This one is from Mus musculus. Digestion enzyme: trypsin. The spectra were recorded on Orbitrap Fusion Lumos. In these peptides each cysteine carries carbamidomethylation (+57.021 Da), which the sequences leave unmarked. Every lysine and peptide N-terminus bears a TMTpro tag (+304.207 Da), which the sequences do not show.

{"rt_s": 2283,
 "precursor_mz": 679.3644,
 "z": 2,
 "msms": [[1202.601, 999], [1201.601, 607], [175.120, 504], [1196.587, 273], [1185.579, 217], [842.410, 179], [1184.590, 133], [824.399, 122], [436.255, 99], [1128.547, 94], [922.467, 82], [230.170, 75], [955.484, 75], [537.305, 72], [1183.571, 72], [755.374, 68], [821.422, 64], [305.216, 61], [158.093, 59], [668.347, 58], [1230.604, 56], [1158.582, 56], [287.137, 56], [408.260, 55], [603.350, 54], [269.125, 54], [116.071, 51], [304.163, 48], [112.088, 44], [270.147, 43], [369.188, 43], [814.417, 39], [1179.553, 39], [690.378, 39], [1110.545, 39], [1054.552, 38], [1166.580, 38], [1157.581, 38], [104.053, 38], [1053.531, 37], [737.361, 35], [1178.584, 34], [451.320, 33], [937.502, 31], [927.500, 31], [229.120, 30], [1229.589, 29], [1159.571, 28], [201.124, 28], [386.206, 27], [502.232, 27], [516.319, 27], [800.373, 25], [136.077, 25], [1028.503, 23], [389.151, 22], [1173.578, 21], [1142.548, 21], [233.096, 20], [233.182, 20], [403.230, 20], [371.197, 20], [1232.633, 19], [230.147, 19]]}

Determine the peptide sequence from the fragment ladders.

For the precursor at m/z 679.3644 in charge state 2+, the neutral mass is 1356.714 Da.

y series, C-terminal end first, starting from the mass of water plus a proton (19.018):
y1 175.120: +156.102 = R
y2 304.163: +129.043 = E
y3 403.230: +99.067 = V
y4 516.319: +113.089 = L/I
y5 603.350: +87.031 = S
y6 690.378: +87.028 = S
y7 821.422: +131.044 = M
y8 922.467: +101.045 = T
Last y ion to whole peptide (MH+): 435.25 = M with the terminal +304.21

b ions in order from the N-terminus, measured from a proton (1.007):
b1 436.255: +435.248 = M with the terminal +304.21
b2 537.305: +101.050 = T
b3 668.347: +131.042 = M
b4 755.374: +87.027 = S
b5 842.410: +87.036 = S
b6 955.484: +113.074 = L/I
b7 1054.552: +99.068 = V
Delta (MH+ - H2O - last b): 285.16 = a mass that would fit E + R, or V + W

It matches MTMSSLVER, which is 1356.707 Da by calculation. Telling L from I takes more than these masses.

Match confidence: 99%
Interpreted peaks: 175.120 -> y1 | 304.163 -> y2 | 403.230 -> y3 | 516.319 -> y4 | 603.350 -> y5 | 690.378 -> y6 | 821.422 -> y7 | 922.467 -> y8 | 436.255 -> b1 | 537.305 -> b2 | 668.347 -> b3 | 755.374 -> b4 | 842.410 -> b5 | 955.484 -> b6 | 1054.552 -> b7 | 158.093 -> y1-NH3 | 287.137 -> y2-NH3 | 386.206 -> y3-NH3 | 737.361 -> b4-H2O | 824.399 -> b5-H2O | 408.260 -> a1 | 814.417 -> a5 | 927.500 -> a6 | 104.053 -> M immonium | 112.088 -> R-NH3 immonium | 305.216 -> whole tag